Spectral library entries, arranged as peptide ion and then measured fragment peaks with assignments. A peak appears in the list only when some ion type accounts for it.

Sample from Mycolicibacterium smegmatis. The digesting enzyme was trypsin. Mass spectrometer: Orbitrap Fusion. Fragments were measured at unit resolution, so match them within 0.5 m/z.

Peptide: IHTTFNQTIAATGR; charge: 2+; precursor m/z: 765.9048
175.15 [11.0] <y1>
223.17 [22.6] <a2>
251.19 [100.0] <b2>
333.21 [5.4] <y3>
334.19 [8.3] <b3-H2O>
352.23 [14.9] <b3>
404.28 [9.2] <y4>
435.20 [7.7] <b4-H2O>
475.26 [13.0] <y5>
689.33 [13.1] <y7>
700.54 [38.5] <y13-H2O 2+>
709.56 [31.1] <y13 2+>
714.39 [5.3] <b6>
757.00 [21.3] <p-H2O 2+>
817.53 [12.4] <y8>
931.56 [21.6] <y9>
932.55 [8.4] <y9 isotope>
1078.63 [40.3] <y10>
1079.52 [5.0] <y10 isotope>
1179.67 [53.7] <y11>
1262.69 [21.1] <y12-H2O>
1263.82 [13.0] <y12-H2O isotope>
1280.74 [68.8] <y12>
1281.77 [24.2] <y12 isotope>
Chance of being right: 99%

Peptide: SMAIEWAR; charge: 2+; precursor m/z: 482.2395
157.16 [28.8] <y1-H2O>
159.09 [35.8] <immonium W>
175.13 [57.5] <y1>
191.08 [73.6] <a2>
201.13 [10.3] <b2-H2O>
219.15 [41.0] <b2>
229.14 [14.7] <y2-NH3>
246.17 [9.2] <y2>
272.25 [24.6] <y4-H2O 2+ or b3-H2O>
290.20 [17.8] <b3>
415.21 [10.4] <y3-NH3>
432.37 [27.1] <y3>
561.25 [53.9] <y4>
562.24 [11.1] <y4 isotope>
674.34 [44.7] <y5>
745.40 [100.0] <y6>
746.40 [20.3] <y6 isotope>
Chance of being right: 99%

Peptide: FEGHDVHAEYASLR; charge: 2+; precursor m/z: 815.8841
175.08 [44.3] <y1>
249.11 [48.9] <a2>
277.11 [34.2] <b2>
471.26 [22.4] <b4>
586.23 [33.2] <b5>
587.35 [17.2] <b5 isotope>
609.42 [24.9] <y5>
649.70 [49.0] <y11 2+>
667.36 [18.1] <b6-H2O>
685.34 [26.5] <b6>
738.43 [36.2] <y6>
792.43 [18.1] <y7-NH3>
809.44 [70.9] <y7>
810.44 [24.9] <y7 isotope>
946.46 [100.0] <y8>
947.55 [49.7] <y8 isotope>
1045.56 [56.8] <y9>
1046.59 [33.9] <y9 isotope>
1160.59 [53.7] <y10>
1161.64 [23.0] <y10 isotope>
Chance of being right: 99%

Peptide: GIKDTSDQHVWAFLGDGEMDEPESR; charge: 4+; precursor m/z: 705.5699
143.14 [11.8] <a2>
157.07 [10.4] <y1-H2O>
159.10 [12.1] <immonium W>
171.19 [16.9] <b2>
175.05 [19.1] <y1>
244.86 [40.2] <y4 2+>
262.09 [32.4] <y2>
488.28 [100.0] <y4>
489.23 [19.5] <y4 isotope>
491.91 [9.5] <b9 2+>
541.45 [19.4] <b10 2+>
599.27 [15.6] <y5-H2O>
617.33 [45.8] <y5>
618.33 [19.7] <y5 isotope>
669.74 [23.1] <b12 2+>
732.36 [63.3] <y6>
733.34 [26.8] <y6 isotope>
743.61 [55.5] <b13 2+>
799.94 [11.6] <b14 2+>
863.40 [40.2] <y7>
864.39 [15.5] <y7 isotope>
914.61 [16.9] <b17 2+>
1081.50 [11.1] <b10>
Chance of being right: 99%

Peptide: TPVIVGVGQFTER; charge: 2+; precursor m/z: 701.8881
158.05 [24.7] <y1-NH3>
171.10 [30.9] <a2>
175.09 [41.7] <y1>
199.17 [41.5] <b2>
298.26 [64.6] <b3>
383.25 [17.7] <a4>
411.28 [27.4] <b4>
737.46 [37.5] <y6>
836.46 [17.4] <y7>
893.49 [77.7] <y8>
894.55 [19.1] <y8 isotope>
992.61 [100.0] <y9>
993.71 [16.3] <y9 isotope>
1105.61 [91.4] <y10>
1106.66 [17.0] <y10 isotope>
1204.70 [17.7] <y11>
Chance of being right: 99%